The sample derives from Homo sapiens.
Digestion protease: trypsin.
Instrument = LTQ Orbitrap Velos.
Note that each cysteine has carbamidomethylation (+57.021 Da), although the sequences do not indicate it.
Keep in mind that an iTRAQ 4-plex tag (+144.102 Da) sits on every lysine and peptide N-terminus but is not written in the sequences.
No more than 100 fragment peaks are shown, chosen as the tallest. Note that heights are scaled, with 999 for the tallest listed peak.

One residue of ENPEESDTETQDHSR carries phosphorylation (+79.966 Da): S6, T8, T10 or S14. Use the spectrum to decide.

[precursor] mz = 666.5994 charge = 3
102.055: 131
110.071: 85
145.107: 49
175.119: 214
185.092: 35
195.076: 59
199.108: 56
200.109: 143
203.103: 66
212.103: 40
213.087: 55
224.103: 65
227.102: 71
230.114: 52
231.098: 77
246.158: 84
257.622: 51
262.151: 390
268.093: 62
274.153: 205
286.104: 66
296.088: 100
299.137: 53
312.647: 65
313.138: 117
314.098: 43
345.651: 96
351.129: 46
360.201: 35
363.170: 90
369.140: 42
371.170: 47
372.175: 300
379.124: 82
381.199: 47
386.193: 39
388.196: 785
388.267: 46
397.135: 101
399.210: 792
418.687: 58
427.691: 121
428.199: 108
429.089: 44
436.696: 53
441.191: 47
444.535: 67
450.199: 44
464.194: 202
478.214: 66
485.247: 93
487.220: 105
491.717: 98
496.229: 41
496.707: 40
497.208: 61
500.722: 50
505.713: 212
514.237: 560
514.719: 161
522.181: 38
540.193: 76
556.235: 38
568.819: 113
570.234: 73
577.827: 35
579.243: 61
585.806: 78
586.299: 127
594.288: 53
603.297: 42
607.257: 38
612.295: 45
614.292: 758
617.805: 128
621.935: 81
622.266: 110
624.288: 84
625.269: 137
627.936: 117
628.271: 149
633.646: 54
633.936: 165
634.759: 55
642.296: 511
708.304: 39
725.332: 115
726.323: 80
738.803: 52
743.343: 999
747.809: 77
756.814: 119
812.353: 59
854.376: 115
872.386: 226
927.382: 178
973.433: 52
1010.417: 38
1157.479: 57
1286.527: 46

The residue carrying it is S6: ENPEES[Phospho]DTETQDHSR. ion(s): y8 2+ at 487.220 and y8 at 973.433 | fits: S6 | does not fit: T8. Ion evidence (y6 2+ at 372.175, y8 2+ at 487.220 and y7 at 872.386) fits S6, not T10. Ion(s) y3 at 399.210, y4 at 514.237 and y5 at 642.296: match for S6, no match for S14.

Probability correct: 99%
What each peak is: 175.119 is y1 +R, 262.151 is y2 +S, 399.210 is y3 +H, 200.109 is y3 2+, 514.237 is y4 +D, 257.622 is y4 2+, 642.296 is y5 +Q, 372.175 is y6 2+ +T, 872.386 is y7 +E, 436.696 is y7 2+, 973.433 is y8 +T, 487.220 is y8 2+, 274.153 is b1 +E, 388.196 is b2 +N, 485.247 is b3 +P, 614.292 is b4 +E, 381.199 is y3-H2O, 496.229 is y4-H2O, 497.208 is y4-NH3, 624.288 is y5-H2O, 625.269 is y5-NH3, 312.647 is y5-H2O 2+, 313.138 is y5-NH3 2+, 726.323 is y6-NH3, 363.170 is y6-H2O 2+, 854.376 is y7-H2O, 427.691 is y7-H2O 2+, 478.214 is y8-H2O 2+, 579.243 is y10-H3PO4 2+, 1286.527 is y11-H3PO4, 756.814 is y13-H3PO4 2+, 371.170 is b2-NH3, 812.353 is b6-H3PO4, 927.382 is b7-H3PO4, 1157.479 is b9-H3PO4, 246.158 is a1, 360.201 is a2, 586.299 is a4, 633.936 is parent-H3PO4 3+, 199.108 is int. PE-CO, 203.103 is int. TE-CO, 212.103 is int. NP, 213.087 is int. TE-H2O, 227.102 is int. PE, 230.114 is int. TQ, 231.098 is int. TE, 102.055 is immonium E, 110.071 is immonium H